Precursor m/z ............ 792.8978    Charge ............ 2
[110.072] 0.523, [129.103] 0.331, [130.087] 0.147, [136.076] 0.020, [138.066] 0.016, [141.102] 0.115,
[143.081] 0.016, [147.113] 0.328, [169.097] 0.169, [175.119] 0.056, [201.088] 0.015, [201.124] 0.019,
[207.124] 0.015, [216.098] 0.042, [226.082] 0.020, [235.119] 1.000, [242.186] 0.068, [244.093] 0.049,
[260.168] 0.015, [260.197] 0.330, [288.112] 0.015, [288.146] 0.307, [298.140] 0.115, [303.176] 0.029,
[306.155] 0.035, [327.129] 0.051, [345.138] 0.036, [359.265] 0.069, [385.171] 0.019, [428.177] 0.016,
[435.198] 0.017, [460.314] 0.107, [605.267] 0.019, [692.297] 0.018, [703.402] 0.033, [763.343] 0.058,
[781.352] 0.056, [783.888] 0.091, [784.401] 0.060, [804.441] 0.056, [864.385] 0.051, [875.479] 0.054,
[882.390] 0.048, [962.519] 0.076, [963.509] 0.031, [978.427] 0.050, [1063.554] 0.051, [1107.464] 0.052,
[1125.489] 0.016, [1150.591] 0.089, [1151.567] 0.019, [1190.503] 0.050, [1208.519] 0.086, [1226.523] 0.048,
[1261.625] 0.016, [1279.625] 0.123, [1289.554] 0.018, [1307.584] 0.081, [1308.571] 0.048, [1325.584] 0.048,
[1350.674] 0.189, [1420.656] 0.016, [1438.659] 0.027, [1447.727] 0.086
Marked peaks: -
Candidate: no reliable match

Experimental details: Proteins were subjected to digestion with trypsin. Measured on Q Exactive.